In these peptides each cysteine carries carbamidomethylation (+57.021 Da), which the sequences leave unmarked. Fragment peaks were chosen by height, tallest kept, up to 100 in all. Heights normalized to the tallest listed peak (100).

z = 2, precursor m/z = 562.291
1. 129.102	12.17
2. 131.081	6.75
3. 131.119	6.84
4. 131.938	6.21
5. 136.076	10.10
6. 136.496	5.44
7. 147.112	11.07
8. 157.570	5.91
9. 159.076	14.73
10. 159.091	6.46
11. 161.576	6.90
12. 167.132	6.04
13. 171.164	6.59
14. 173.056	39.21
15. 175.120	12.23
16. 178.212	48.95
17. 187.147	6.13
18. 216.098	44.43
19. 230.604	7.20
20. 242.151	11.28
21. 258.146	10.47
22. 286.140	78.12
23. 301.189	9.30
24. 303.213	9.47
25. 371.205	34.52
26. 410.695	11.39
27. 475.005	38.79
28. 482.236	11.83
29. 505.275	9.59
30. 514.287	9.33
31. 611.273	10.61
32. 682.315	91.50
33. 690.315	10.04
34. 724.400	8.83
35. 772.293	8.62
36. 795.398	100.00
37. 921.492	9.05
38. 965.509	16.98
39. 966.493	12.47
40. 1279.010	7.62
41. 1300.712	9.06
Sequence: SAGLLAEYGSR - confident, 99%
Modified residues: none
Formula: C48H78N14O17
Calculated mass: 1122.5669 Da
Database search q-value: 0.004
Species: Trichoplusia ni
Precursor neutral mass: 1122.567 Da
Peptide ends: one end was not made by the enzyme
Order taken from the database: S1-A2, Y8-S10
Ions assigned: a2 at 131.08 | Imm-Y at 136.08 | b2 at 159.08 | y1 at 175.12 | b3 at 216.10 | int. AGL at 242.15 | y4 at 482.24 | y5 at 611.27 | y6 at 682.32 | y7 at 795.40 | y9 at 965.51

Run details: The study's record names Spodoptera frugiperda and Trichoplusia ni. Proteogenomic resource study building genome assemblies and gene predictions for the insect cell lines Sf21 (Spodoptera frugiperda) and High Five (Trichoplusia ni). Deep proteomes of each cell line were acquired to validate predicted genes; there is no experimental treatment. Recorded for this sample: strain: High Five; material: cells; extract: tryptic peptides, high pH reversed-phase prefractionated; method: MaxQuant Andromeda peak list, HCD FTMS. Enzymatic digestion was performed using trypsin. These are deconvoluted peaks, so an ion of higher charge, the precursor included, can appear at its 1+ m/z.